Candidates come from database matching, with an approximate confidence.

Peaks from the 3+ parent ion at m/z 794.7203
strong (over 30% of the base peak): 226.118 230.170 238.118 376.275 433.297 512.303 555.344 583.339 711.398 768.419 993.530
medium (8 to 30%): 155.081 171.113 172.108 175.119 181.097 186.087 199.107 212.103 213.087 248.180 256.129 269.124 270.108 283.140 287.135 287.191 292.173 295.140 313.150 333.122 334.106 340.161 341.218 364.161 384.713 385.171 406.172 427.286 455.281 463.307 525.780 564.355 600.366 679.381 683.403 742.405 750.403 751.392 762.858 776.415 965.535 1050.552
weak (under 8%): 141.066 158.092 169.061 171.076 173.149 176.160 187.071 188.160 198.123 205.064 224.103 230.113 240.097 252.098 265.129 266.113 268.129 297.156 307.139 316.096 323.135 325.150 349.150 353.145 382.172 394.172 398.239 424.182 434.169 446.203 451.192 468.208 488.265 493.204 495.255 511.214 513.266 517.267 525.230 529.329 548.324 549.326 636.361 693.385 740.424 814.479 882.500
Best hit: (+229.16)-GPAGAQGPQGPTGLSGPTGEMGQT 0.90
Chemical formula: C96[13C]4H161N28[15N]O36S | Calculated monoisotopic mass: 2381.1484 Da | Precursor mass error: -3.9 ppm | Explained intensity: 51% | Cleavages seen: 8 of 23 | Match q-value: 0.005 | Protein: Type I collagen (A0A3G1ZIU1) | Protein positions: 739-762 | Observed mass: 2381.139 Da | Termini: one end was not made by the enzyme | Residues whose order the peaks leave open: P2-A3, P8-Q9, P11-T24
Fragment annotation: int PAG (226.118) | y2-18 (230.113) | intact tag (230.170) | int GPT-18 (238.118) | int GPT (256.129) | int QGP (283.140) | y3-18 (287.135) | b1 (287.191) | int PAGA (297.156) | int GPTG (313.150) | int GPQG (340.161) | int PTGE (385.171) | a3 (427.286) | b3 (455.281) | b4 (512.303) | int PTGLSG (513.266) | a5 (555.344) | b5 (583.339) | a6 (683.403) | b6-18 (693.385) | b6 (711.398) | a7 (740.424) | b7-18 (750.403) | b7-17 (751.392) | b7 (768.419) | a9 (965.535) | b9 (993.530) | b10 (1050.552)

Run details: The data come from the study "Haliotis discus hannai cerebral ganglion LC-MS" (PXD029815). The sample under study is from Haliotis discus hannai. Conditions of this sample: run type: fraction series; material: cerebral ganglion; time of day: 00:00 (group D) and 12:00 (group L) mixed in TMT set. The digesting enzyme was trypsin. Instrument used: LTQ FT. Fragmentation used: HCD.